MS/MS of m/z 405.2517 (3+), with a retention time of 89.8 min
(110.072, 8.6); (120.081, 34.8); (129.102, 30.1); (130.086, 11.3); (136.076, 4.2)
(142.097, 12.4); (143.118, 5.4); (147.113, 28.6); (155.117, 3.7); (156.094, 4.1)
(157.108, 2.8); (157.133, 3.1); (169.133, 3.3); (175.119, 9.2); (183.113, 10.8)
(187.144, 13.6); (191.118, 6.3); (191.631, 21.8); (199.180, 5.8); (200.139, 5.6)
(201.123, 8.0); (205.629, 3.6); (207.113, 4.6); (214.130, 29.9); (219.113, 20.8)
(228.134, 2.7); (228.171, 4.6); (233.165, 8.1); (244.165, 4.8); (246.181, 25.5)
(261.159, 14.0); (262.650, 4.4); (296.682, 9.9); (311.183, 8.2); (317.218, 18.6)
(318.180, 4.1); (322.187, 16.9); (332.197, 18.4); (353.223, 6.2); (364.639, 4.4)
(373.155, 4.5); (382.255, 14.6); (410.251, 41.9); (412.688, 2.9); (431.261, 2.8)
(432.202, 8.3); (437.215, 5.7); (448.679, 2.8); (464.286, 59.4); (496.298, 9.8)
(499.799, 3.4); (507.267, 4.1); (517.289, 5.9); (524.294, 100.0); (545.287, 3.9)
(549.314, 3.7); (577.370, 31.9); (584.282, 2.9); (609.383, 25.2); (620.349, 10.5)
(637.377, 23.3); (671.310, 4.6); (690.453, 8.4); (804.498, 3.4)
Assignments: 120.081 F immonium, 129.102 y1-H2O, 130.086 y1-NH3, 147.113 y1, 156.094 b3^2, 191.118 int. FA-CO, 200.139 int. NI-CO, 205.629 b4^2, 214.130 b2, 219.113 int. FA, 228.134 int. NI, 228.171 y2-H2O, 233.165 int. IF-CO, 246.181 y2, 261.159 int. IF, 262.650 b5^2, 311.183 b3, 317.218 y3, 318.180 int. FAV, 332.197 int. IFA, 382.255 a4, 410.251 b4, 464.286 y4, 496.298 a5, 507.267 b5-NH3, 524.294 b5, 577.370 y5, 609.383 a6, 620.349 b6-NH3, 637.377 b6, 690.453 y6, 804.498 y7
Suggested sequence: RGPVNIIFAVK
Confidence: 99%
Other possibilities: none
Elemental formula: C57H96N16O13; Monoisotopic mass: 1212.7343 Da; Intensity explained: 75%; Bonds covered: 9 of 10; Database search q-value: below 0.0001; Order taken from the database: R1-G2

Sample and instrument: The sample comes from Mus musculus. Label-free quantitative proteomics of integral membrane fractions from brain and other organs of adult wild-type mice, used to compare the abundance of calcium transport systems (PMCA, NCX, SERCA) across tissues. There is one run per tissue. Recorded for this sample: genotype: wild type; material: forebrain; extract: integral membrane fraction (carbonate-extracted); time: adult. The enzyme used for digestion was trypsin.